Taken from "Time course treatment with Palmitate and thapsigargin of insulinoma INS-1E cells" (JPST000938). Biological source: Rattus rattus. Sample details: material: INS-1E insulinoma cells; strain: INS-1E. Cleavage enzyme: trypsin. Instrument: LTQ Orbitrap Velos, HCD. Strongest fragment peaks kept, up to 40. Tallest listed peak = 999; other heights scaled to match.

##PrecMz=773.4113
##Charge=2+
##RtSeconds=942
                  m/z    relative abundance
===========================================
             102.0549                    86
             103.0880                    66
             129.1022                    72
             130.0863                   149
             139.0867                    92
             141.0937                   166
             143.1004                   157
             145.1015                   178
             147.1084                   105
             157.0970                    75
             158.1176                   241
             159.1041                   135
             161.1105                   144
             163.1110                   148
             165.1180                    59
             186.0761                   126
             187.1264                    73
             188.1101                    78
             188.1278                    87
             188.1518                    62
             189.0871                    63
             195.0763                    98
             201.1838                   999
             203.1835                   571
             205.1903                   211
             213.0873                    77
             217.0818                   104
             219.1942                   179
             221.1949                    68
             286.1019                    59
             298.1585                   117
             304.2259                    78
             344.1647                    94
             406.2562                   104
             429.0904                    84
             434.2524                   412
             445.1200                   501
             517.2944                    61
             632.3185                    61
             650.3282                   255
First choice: [iTRAQ8plex]-ETDSETQK[iTRAQ8plex]
How sure: 0.90
PTMs: an iTRAQ 8-plex tag on the N-terminus and an iTRAQ 8-plex tag on K8; Molecular formula: C50[13C]14H108N16[15N]2O25; Monoisotopic mass: 1544.8143 Da; Error: -4.1 ppm; Intensity explained: 15%; Bonds covered: 2 of 7
Fragment ions: 434.2524 = b1, 650.3282 = b3, 406.2562 = a1, 102.0549 = E immonium, 517.2944 = b2-H2O, 632.3185 = b3-H2O